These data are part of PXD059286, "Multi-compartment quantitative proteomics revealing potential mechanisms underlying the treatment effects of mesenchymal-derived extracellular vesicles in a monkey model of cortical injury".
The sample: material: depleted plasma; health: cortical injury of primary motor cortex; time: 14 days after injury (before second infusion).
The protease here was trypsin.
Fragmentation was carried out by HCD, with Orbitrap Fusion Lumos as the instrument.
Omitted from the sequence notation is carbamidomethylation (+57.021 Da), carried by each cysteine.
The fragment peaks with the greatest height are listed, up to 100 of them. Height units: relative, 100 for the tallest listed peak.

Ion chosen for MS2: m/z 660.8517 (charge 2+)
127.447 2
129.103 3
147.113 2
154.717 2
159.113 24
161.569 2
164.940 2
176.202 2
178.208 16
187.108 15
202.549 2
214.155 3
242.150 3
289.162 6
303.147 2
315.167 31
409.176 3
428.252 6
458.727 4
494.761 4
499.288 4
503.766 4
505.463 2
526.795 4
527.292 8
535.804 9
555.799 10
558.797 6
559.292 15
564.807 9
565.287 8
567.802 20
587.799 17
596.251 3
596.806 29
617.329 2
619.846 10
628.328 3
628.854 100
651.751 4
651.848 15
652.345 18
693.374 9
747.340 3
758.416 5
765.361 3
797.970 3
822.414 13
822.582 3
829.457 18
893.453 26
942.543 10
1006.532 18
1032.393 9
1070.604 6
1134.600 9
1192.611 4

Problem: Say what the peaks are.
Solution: 147.113 [y1] | 409.176 [y3] | 693.374 [y5] | 822.414 [y6] | 893.453 [y7] | 1006.532 [y8] | 1134.600 [y9] | 567.802 [y9 2+] | 617.329 [y10 2+] | 187.108 [b2] | 315.167 [b3] | 428.252 [b4] | 499.288 [b5] | 628.328 [b6] | 587.799 [b10 2+] | 129.103 [y1-H2O] | 758.416 [y6-CH4SO] | 829.457 [y7-CH4SO] | 942.543 [y8-CH4SO] | 1070.604 [y9-CH4SO] | 535.804 [y9-CH4SO 2+] | 558.797 [y9-H2O 2+] | 559.292 [y9-NH3 2+] | 159.113 [a2] | 628.854 [precursor-CH4SO 2+] | 651.848 [precursor-H2O 2+] | 652.345 [precursor-NH3 2+] | 214.155 [int. QL-CO] | 242.150 [int. QL]

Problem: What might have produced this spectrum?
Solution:
- SVQLAEKRM(ox)DK (99%)

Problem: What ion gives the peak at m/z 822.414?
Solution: At m/z 822.414 the ion is y6, which denotes the last 6 residues (EKRMDK), charge 1+.

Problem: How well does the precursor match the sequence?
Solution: m/z calculated: 660.8506. Resulting error: +1.6 ppm.